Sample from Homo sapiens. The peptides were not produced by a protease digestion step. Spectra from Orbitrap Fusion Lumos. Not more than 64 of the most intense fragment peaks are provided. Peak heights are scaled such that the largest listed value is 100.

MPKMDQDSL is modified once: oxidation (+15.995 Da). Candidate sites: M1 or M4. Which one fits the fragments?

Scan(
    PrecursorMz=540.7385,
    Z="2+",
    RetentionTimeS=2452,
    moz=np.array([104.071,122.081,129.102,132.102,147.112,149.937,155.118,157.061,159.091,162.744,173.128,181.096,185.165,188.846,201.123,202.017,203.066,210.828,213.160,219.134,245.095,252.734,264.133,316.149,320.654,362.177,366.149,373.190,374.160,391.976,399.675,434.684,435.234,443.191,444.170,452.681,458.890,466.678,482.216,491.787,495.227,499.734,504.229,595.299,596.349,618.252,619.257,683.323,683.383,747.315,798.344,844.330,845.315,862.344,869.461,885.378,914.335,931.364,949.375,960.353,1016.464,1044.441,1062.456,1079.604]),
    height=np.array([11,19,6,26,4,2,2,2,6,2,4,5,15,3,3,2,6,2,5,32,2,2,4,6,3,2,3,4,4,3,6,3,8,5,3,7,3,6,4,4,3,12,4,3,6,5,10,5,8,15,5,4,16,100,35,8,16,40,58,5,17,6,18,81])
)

M1, not M4, is consistent with b2 at 245.095 and b3 at 373.190. The modification resides on M1; written in full, M[Oxidation]PKMDQDSL.

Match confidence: fairly confident
Explained peaks:
y1	132.102
y2	219.134
b2	245.095
b3	373.190
b4	504.229
b5	619.257
b6	747.315
b6++	374.160
b7	862.344
b8	949.375
y2-H2O	201.123
y3-H2O	316.149
b2-CH4SO	181.096
b6-CH4SO	683.323
b7-CH4SO	798.344
b7-H2O	844.330
b7-NH3	845.315
b8-CH4SO	885.378
b8-H2O	931.364
b8-NH3++	466.678
internal DS	203.066